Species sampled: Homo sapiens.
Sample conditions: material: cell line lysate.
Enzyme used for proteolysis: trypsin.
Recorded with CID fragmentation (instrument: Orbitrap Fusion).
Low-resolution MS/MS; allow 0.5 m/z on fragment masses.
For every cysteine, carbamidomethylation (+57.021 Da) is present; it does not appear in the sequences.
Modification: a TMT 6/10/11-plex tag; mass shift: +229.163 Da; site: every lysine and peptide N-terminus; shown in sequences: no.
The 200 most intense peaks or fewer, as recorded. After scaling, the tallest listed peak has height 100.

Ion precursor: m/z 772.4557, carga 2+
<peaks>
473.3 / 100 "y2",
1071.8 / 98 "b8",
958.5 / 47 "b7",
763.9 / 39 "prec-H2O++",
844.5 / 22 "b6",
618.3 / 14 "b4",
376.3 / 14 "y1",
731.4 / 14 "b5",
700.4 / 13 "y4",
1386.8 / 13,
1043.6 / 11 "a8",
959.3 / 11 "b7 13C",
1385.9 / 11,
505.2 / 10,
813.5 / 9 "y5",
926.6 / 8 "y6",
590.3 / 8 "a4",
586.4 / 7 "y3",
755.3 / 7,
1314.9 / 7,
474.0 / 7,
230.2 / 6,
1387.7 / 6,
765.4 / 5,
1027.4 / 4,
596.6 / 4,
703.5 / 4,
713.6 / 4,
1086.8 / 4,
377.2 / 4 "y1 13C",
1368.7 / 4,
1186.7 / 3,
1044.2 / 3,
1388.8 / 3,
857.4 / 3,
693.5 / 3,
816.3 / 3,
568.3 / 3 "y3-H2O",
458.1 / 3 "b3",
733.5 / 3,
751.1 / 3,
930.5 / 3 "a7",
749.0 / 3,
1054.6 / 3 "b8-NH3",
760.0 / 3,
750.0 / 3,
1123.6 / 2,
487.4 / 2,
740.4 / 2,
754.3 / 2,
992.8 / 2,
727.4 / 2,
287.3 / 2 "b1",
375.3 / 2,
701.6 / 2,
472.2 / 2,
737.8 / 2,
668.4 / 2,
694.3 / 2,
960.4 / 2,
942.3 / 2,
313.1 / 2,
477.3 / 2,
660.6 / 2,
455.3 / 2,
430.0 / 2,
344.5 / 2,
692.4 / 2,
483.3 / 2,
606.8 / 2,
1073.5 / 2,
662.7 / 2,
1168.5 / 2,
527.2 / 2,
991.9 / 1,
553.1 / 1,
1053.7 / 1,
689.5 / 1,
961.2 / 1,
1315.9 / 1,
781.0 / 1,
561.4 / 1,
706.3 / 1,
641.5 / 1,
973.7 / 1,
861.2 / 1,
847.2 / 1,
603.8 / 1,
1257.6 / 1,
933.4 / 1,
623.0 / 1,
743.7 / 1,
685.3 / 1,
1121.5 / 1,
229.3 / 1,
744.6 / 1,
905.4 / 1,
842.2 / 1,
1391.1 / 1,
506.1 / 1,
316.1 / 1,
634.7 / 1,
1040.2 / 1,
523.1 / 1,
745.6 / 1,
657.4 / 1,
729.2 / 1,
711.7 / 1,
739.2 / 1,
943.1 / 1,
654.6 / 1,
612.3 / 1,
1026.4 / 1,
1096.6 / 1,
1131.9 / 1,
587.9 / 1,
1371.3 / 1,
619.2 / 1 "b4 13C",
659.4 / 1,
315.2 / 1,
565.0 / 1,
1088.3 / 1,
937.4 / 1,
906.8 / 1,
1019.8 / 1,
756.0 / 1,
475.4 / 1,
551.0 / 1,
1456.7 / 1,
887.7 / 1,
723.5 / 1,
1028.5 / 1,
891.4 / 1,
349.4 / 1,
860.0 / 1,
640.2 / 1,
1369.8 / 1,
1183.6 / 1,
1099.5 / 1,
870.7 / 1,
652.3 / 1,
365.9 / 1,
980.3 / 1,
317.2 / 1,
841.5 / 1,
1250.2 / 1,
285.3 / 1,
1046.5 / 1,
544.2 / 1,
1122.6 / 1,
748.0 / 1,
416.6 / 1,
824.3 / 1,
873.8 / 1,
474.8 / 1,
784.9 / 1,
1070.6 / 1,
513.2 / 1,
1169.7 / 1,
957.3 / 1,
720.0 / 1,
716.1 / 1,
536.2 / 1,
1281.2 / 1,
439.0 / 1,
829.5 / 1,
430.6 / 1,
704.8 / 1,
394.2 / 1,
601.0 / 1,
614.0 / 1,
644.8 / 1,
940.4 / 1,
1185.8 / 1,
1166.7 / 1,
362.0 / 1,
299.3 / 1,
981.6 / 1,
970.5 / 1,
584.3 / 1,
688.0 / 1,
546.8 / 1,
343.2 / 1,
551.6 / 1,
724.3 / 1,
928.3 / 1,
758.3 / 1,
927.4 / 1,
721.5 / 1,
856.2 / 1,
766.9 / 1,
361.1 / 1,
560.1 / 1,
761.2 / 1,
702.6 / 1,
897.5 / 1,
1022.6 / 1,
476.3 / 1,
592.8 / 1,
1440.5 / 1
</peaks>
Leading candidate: GGNCLLNIPK (confidence 99%)
Elemental formula: C62[13C]8H120N16[15N]2O18S
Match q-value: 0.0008
Protein's organism: Homo sapiens
Precursor neutral mass: 1542.897 Da
Order taken from the database: G2-N3